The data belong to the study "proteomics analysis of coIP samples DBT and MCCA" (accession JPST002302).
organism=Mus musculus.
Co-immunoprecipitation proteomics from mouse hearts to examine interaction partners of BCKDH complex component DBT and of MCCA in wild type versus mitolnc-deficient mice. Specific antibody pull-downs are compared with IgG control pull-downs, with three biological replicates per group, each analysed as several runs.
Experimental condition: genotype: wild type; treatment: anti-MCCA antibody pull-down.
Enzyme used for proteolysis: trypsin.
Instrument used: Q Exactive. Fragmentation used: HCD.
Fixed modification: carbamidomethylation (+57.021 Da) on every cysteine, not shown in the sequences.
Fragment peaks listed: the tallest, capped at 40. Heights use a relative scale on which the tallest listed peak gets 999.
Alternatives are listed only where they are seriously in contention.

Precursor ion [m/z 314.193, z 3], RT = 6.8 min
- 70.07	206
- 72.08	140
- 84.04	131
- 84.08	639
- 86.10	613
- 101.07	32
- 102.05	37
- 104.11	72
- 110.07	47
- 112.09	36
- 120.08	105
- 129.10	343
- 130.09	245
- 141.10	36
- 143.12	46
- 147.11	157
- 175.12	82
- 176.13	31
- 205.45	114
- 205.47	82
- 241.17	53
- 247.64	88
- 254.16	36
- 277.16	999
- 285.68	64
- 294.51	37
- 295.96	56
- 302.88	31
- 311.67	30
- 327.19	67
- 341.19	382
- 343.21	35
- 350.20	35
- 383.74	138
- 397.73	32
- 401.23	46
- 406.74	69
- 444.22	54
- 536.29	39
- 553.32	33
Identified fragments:
mz,ion
147.11,y1+
553.32,b4+
277.16,b4++
341.19,b5++
397.73,b6++
129.10,y1-H2O+
130.09,y1-NH3+
536.29,b4-NH3+
72.08,immonium V
84.04,immonium Q-NH3
84.08,immonium K-NH3
86.10,immonium L/I
101.07,immonium Q
112.09,immonium R-NH3
Ranking:
#1 [Delta:H(2)C(2)]-RRVDQLK (65%)
#2 none of these (35%)
Measured neutral mass: 939.557 Da